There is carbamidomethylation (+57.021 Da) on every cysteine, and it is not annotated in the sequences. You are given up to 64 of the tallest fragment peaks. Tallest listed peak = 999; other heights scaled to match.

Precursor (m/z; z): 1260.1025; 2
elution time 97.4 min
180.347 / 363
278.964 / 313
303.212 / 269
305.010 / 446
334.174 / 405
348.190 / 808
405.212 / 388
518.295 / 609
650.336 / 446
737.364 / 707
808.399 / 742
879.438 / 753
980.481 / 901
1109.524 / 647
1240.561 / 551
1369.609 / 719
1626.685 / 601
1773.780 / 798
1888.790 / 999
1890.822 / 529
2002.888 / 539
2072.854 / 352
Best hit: unassigned

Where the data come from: Cleavage enzyme: trypsin. Instrument = Q Exactive HF-X; fragmentation = HCD.